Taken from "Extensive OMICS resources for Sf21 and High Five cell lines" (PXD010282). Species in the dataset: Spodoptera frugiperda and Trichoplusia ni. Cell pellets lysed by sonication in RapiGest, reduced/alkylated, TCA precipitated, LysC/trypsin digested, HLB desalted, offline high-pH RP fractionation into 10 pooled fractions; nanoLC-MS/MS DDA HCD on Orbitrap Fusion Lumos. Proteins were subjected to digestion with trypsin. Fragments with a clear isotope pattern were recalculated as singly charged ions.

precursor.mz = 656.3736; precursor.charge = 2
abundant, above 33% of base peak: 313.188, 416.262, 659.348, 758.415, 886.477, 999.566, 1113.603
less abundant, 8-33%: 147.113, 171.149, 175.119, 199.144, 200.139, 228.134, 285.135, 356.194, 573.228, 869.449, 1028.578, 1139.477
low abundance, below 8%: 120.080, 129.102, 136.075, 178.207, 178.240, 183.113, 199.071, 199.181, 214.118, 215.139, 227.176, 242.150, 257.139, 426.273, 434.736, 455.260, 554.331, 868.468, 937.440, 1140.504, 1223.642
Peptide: VVNLQVGADGIAR 0.99
PTMs: none
Intensity explained: 82%
Cleavages seen: 7 of 12
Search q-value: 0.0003
From protein: Uncharacterized protein LOC113506870 (LOC113506870, A0A7E5WYF3)
Protein positions: 978-990
Observed mass: 1310.733 Da
Interpreted peaks:
  171.149 a2
  175.119 y1
  199.144 b2
  200.139 int NL-28
  214.118 int VN
  228.134 int NL
  242.150 int LQ
  313.188 b3
  356.194 int NLQ
  416.262 y4
  426.273 b4
  434.736 y9-18^2
  455.260 int VNLQ
  554.331 b5
  659.348 y7
  758.415 y8
  868.468 y9-18
  869.449 y9-17
  886.477 y9
  999.566 y10
  1113.603 y11